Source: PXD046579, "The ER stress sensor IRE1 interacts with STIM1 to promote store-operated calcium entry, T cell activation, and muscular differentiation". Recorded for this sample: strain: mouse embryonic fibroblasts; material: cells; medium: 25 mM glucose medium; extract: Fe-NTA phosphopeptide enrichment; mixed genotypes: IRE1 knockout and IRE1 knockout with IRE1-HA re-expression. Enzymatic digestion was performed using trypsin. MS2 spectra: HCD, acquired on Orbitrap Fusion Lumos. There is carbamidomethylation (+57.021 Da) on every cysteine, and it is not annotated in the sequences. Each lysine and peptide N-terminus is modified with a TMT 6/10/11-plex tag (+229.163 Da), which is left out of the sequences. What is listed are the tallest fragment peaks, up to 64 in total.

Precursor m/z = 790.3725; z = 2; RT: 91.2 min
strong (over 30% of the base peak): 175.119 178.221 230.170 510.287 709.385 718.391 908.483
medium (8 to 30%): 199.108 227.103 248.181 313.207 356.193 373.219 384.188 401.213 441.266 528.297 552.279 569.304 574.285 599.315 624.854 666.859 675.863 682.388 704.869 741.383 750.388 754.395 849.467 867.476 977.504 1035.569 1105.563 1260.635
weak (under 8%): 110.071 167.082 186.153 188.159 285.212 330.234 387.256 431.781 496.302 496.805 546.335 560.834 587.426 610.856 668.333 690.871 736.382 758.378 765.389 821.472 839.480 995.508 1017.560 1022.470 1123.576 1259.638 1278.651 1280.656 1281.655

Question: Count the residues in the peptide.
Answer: The peptide is 11 residues long.

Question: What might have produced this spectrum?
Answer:
1. M[+15.9949]QS[+79.9663]PELPAPER, confident

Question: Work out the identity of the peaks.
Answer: y1 175.12 | cleaved tag 230.17 | y3-NH3 384.19 | y3 401.21 | b2-CH4SO 441.27 | y5-NH3 552.28 | y5 569.30 | b3-H3PO4 574.29 | y6 682.39 | p-H3PO4++ 741.38 | p-CH4SO++ 758.38 | y8 908.48 | y9-H3PO4 977.50 | y10-H3PO4 1105.56

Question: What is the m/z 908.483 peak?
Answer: What appears at m/z 908.483 is y8, namely the last 8 residues (PELPAPER), charge 1+.